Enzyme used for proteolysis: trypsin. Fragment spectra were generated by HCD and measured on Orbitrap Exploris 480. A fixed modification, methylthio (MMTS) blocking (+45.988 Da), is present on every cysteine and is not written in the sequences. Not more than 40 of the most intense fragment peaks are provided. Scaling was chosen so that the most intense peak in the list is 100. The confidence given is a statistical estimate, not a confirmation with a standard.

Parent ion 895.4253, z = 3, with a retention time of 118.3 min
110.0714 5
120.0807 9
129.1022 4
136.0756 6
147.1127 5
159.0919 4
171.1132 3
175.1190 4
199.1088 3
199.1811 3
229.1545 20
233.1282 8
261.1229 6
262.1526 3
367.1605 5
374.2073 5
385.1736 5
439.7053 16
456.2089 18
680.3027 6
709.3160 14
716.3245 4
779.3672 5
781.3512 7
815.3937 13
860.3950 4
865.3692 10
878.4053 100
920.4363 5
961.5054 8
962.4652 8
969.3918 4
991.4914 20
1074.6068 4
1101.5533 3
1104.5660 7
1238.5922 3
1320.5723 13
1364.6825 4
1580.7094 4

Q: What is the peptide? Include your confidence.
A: DPTAAPYVFQDDPYLIPTSAMESR
Match confidence: 0.99

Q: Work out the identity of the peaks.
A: 120.0807: immonium F, 136.0756: immonium Y, 171.1132: int(PT-CO), 175.1190: y1, 199.1088: int(PT), 233.1282: int(PY-CO), 261.1229: int(PY), 262.1526: y2, 367.1605: b4-H2O, 374.2073: int(PYL), 385.1736: b4, 439.7053: y8++, 456.2089: b5, 680.3027: y6, 716.3245: b7, 781.3512: y7, 815.3937: b8, 860.3950: y8-H2O, 878.4053: y8, 962.4652: b9, 991.4914: y9, 1104.5660: y10, 1320.5723: b12, 1364.6825: y12